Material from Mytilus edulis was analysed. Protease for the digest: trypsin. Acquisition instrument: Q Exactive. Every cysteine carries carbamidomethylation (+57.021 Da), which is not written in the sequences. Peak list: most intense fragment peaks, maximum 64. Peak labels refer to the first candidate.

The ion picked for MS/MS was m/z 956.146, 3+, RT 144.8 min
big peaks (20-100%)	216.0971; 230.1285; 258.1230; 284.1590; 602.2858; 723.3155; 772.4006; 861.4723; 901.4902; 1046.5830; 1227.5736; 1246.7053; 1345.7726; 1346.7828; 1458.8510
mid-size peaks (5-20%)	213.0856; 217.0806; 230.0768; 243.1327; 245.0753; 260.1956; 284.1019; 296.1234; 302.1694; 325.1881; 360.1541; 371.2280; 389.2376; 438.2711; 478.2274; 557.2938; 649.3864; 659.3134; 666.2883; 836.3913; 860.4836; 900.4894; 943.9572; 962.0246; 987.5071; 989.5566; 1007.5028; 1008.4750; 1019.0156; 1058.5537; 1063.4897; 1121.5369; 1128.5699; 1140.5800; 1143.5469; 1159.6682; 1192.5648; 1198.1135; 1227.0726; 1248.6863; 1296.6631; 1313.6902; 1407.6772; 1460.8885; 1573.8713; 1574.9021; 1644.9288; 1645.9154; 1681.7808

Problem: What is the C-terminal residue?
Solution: Lysine, K.

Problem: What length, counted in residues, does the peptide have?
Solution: Residue count: 25.

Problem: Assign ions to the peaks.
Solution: 260.20 y2 +IK; 389.24 y3 +E; 649.39 y5 +FI; 861.47 y7 +PD; 989.56 y8 +K; 1046.58 y9 +G; 1159.67 y10 +L; 1246.71 y11 +S; 1345.77 y12 +V; 1458.85 y13 +L; 1573.87 y14 +D; 1644.93 y15 +A; 1019.02 y18 2+ +DNY; 258.12 b2 +AW; 371.23 y3-H2O; 1296.66 y23-NH3 2+; 230.13 a2; 213.09 internal PD; 216.10 internal NT; 217.08 internal TD; 230.08 internal DN; 243.13 internal EL; 245.08 internal DE; 360.15 internal PDF; 1346.78 y12 13C

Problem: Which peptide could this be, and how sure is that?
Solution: {"AWNTDELDNYADLVSLGKPDFIEIK": 0.99}